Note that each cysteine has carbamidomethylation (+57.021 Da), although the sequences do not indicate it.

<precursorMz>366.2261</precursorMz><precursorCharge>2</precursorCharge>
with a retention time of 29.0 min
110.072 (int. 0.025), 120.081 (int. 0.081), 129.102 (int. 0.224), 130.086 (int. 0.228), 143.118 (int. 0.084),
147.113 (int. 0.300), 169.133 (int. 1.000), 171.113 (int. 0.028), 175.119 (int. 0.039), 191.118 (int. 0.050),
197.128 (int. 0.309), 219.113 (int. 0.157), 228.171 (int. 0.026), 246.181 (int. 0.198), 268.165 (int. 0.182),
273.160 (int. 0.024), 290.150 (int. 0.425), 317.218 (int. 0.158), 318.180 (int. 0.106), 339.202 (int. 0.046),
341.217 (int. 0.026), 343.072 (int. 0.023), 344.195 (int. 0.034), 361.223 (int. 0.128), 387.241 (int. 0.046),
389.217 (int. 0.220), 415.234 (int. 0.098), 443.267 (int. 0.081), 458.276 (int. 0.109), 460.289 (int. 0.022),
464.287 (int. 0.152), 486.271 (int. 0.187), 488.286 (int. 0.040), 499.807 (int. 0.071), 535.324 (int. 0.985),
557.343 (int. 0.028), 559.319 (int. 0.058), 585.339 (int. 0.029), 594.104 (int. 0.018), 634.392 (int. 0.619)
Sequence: PVAFAVK
Certainty: 99%
Modifications: none; Elemental formula: C36H58N8O8; Theoretical neutral mass: 730.4378 Da; Precursor error: -0.2 ppm; Intensity explained: 90%; Bonds covered: 6 of 6; Protein match: Voltage-dependent L-type calcium channel subunit beta-4 (CACNB4, O00305); Location: 92-98; Measured neutral mass: 730.438 Da
Fragment annotation:
110.072 (int. 0.025) ?, 120.081 (int. 0.081) F immonium, 129.102 (int. 0.224) y1-H2O, 130.086 (int. 0.228) y1-NH3, 143.118 (int. 0.084) internal VA-CO,
147.113 (int. 0.300) y1, 169.133 (int. 1.000) a2, 171.113 (int. 0.028) internal VA, 175.119 (int. 0.039) ?, 191.118 (int. 0.050) internal AF-CO,
197.128 (int. 0.309) b2, 219.113 (int. 0.157) internal AF, 228.171 (int. 0.026) y2-H2O, 246.181 (int. 0.198) y2, 268.165 (int. 0.182) b3,
273.160 (int. 0.024) ?, 290.150 (int. 0.425) internal AFA, 317.218 (int. 0.158) y3, 318.180 (int. 0.106) internal VAF, 339.202 (int. 0.046) ?,
341.217 (int. 0.026) ?, 343.072 (int. 0.023) ?, 344.195 (int. 0.034) ?, 361.223 (int. 0.128) ?, 387.241 (int. 0.046) a4,
389.217 (int. 0.220) internal VAFA, 415.234 (int. 0.098) b4, 443.267 (int. 0.081) ?, 458.276 (int. 0.109) a5, 460.289 (int. 0.022) ?,
464.287 (int. 0.152) y4, 486.271 (int. 0.187) b5, 488.286 (int. 0.040) ?, 499.807 (int. 0.071) ?, 535.324 (int. 0.985) y5,
557.343 (int. 0.028) a6, 559.319 (int. 0.058) ?, 585.339 (int. 0.029) b6, 594.104 (int. 0.018) ?, 634.392 (int. 0.619) y6

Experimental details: The sample was taken from Homo sapiens. Peptides were generated by digestion with trypsin. Peptides were fragmented with HCD.